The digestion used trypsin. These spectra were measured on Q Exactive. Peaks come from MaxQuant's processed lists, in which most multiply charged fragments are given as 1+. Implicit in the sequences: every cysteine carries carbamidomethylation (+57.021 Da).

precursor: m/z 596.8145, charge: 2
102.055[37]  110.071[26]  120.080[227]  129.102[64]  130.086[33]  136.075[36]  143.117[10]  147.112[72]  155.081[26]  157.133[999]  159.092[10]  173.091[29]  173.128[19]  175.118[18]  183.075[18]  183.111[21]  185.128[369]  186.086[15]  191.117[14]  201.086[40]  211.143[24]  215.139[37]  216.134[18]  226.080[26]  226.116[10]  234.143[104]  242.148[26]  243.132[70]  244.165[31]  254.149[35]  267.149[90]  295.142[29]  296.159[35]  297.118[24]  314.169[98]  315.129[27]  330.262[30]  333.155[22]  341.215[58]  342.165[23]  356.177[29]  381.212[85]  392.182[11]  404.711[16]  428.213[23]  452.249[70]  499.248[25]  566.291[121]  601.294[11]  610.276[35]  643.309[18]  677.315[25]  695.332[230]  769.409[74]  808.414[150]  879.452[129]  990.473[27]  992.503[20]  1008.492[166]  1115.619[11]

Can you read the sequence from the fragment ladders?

Given a precursor m/z of 596.8145 and a charge of 2+, the neutral mass equals 1191.614 Da.

y ions in order from the C-terminus, measured from water plus a proton (19.018):
y1 147.112: +128.094 = K
y2 234.143: +87.031 = S
y3 381.212: +147.069 = F
y4 452.249: +71.037 = A
y5 566.291: +114.042 = N
y6 695.332: +129.041 = E
y7 808.414: +113.082 = L/I
y8 879.452: +71.038 = A
y9 1008.492: +129.040 = E
From the last y ion to the intact peptide (MH+): 184.13 = a gap that may be A + L/I (this step gives no order)

b fragments, read from the N-terminus, starting with one proton (1.007):
b2 185.128: +184.121 = a gap that may be A + L/I (this step gives no order)
b3 314.169: +129.041 = E

So far the sequence reads <184.121>EALENAFSK, with masses in place of the unread parts. Mass does not tell L from I, so L stands for either.

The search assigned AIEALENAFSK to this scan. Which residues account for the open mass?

184.121 Da is AI, whose residues add up to 184.121.
Whole peptide: calculated 1191.614 Da, measured 1191.614.

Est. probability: 0.99
Peaks accounted for: {"imm. E": 102.055, "imm. F": 120.080, "y1-H2O": 129.102, "y1-NH3": 130.086, "y1": 147.112, "a2": 157.133, "internal EA-CO": 173.091, "internal EA-H2O": 183.075, "b2": 185.128, "internal NA": 186.086, "internal EA": 201.086, "internal IE-CO": 215.139, "y2-H2O": 216.134, "y2": 234.143, "internal IE": 243.132, "b3-H2O": 296.159, "internal ENA-H2O": 297.118, "b3": 314.169, "internal ENA": 315.129, "internal NAF": 333.155, "y3": 381.212, "y7^2": 404.711, "internal ALEN": 428.213, "y4": 452.249, "y5": 566.291, "y6": 695.332, "y7": 808.414, "y8": 879.452, "y9": 1008.492}